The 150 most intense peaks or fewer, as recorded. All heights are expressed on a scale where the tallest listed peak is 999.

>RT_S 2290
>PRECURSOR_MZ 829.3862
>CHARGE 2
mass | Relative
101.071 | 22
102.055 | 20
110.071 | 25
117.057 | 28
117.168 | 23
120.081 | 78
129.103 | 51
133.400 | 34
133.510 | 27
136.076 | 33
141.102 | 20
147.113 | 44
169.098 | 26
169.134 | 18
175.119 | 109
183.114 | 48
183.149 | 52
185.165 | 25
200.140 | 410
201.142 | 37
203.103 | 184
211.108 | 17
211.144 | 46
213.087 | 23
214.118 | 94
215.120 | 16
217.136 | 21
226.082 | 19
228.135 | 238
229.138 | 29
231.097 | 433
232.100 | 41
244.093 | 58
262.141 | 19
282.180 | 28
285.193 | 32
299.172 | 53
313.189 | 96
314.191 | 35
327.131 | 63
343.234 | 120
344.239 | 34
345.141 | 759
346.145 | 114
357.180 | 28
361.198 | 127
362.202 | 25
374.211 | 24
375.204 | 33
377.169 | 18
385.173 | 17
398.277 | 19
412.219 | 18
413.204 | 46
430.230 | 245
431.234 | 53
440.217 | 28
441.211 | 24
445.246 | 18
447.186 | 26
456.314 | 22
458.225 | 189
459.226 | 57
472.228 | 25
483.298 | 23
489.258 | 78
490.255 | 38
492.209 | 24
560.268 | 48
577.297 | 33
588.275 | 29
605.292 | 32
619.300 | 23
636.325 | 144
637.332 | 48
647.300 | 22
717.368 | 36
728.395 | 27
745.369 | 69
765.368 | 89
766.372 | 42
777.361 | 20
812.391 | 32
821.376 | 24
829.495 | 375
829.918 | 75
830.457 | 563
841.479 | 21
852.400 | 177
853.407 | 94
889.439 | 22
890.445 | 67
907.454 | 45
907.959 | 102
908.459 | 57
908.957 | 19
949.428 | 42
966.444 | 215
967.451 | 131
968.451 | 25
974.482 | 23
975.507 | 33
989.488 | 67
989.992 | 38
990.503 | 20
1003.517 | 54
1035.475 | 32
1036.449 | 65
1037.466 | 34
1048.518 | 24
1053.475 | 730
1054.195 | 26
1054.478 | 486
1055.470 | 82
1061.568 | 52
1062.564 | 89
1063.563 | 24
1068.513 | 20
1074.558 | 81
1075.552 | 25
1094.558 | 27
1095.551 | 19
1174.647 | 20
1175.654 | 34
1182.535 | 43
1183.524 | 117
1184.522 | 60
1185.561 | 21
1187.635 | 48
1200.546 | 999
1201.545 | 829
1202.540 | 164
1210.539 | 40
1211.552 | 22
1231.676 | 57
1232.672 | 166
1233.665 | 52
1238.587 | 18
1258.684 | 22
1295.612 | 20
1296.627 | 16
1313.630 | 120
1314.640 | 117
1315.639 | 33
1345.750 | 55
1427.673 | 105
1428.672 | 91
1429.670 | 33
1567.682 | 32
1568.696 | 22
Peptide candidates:
#1 TENIFSNSEFQWR, confident, 99%
Mods: none | Elemental formula: C74H104N20O24 | Calculated mass: 1656.7532 Da | Mass error: +2.8 ppm | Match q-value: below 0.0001 | From protein: TonB-dependent receptor (Celly_2710, F0RAG4) | Location: 789-801 | Residues whose order the peaks leave open: T1-E2
Peak annotations: 101.071 [Imm-Q]; 102.055 [Imm-E]; 120.081 [Imm-F]; 175.119 [y1]; 200.140 [int NI-CO]; 201.142 [int NI-CO iso1]; 203.103 [a2]; 213.087 [b2-H2O]; 226.082 [int EN-H2O]; 228.135 [int NI]; 229.138 [int NI iso1]; 231.097 [b2]; 232.100 [b2 iso1]; 244.093 [int EN]; 327.131 [b3-H2O]; 345.141 [b3]; 346.145 [b3 iso1]; 361.198 [y2]; 362.202 [y2 iso1]; 375.204 [int NIF]; 430.230 [a4]; 431.234 [a4 iso1]; 440.217 [b4-H2O]; 458.225 [b4]; 459.226 [b4 iso1]; 472.228 [y3-NH3]; 489.258 [y3]; 492.209 [int SEFQ]; 577.297 [a5]; 605.292 [b5]; 619.300 [y4-NH3]; 636.325 [y4]; 637.332 [y4 iso1]; 765.368 [y5]; 766.372 [y5 iso1]; 852.400 [y6]; 853.407 [y6 iso1]; 966.444 [y7]; 967.451 [y7 iso1]; 968.451 [y7 iso2]; 1036.449 [y8-NH3]; 1053.475 [y8]; 1054.478 [y8 iso1]; 1182.535 [y9-H2O]; 1183.524 [y9-NH3]; 1184.522 [y9-NH3 iso1]; 1200.546 [y9]; 1201.545 [y9 iso1]; 1202.540 [y9 iso2]; 1295.612 [y10-H2O]; 1313.630 [y10]; 1314.640 [y10 iso1]; 1315.639 [y10 iso2]; 1427.673 [y11]; 1428.672 [y11 iso1]; 1429.670 [y11 iso2]

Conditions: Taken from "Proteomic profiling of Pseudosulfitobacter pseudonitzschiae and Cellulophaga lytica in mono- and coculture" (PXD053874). The study covers Cellulophaga lytica and Pseudosulfitobacter pseudonitzschiae. Conditions of this sample: material: cells from agar colonies; medium: RMAR agar (1.2% agar). Digestion protease: trypsin. Data were collected with HCD fragmentation on Orbitrap Exploris 480.